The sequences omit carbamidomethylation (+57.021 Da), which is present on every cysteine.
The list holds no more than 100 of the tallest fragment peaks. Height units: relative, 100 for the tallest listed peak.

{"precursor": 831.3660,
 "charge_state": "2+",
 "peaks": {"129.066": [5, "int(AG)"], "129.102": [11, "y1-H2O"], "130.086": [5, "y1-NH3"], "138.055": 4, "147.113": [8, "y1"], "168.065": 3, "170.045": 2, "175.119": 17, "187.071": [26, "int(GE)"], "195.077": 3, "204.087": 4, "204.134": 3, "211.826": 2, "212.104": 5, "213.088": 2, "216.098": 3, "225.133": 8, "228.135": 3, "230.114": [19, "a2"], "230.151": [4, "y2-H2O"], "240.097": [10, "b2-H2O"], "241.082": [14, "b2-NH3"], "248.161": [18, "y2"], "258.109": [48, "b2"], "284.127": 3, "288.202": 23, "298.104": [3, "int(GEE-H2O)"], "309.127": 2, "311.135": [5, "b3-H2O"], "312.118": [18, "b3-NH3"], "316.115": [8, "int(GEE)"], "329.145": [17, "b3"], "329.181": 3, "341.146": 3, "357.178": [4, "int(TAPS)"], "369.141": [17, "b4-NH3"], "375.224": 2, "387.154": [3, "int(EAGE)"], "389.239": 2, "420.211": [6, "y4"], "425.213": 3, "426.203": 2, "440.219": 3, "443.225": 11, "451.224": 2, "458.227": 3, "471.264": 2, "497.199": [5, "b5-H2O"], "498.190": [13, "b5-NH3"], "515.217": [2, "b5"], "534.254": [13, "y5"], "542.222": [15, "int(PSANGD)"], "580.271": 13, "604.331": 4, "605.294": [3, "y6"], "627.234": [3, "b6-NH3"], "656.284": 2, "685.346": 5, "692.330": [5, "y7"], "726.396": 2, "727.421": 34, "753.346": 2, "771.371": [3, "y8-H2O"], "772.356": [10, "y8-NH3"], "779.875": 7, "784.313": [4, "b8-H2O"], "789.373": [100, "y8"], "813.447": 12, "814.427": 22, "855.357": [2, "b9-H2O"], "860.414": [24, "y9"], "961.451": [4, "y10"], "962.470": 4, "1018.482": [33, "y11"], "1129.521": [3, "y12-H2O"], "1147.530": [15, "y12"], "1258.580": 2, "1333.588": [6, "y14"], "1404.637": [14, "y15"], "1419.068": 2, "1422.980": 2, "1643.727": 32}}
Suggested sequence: QEAGEEGTAPSANGDTK, probability 99%
Modified residues: none
Elemental formula: C65H104N20O31
Theoretical neutral mass: 1660.7176 Da
Share of listed intensity explained: 66%
Protein: High mobility group nucleosome-binding domain-containing protein 3 (Hmgn3, Q9DCB1)
Protein's organism: Mus musculus

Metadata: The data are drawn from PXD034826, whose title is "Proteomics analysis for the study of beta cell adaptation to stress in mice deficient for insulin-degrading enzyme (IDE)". Sample species: Mus musculus. Islets (~100 per mouse) lysed in RIPA, ethanol-precipitated, reduced/alkylated (TCEP/CAA), trypsin digested; nanoLC on 50 cm C18 column, 180 min gradient, Q Exactive Plus, top-10 data-dependent HCD, triplicate injections. Conditions of this sample: strain: NOD; material: pancreatic islets. For digestion, trypsin was used. Processing: isotope clusters collapsed and converted to charge 1; other peaks left as measured.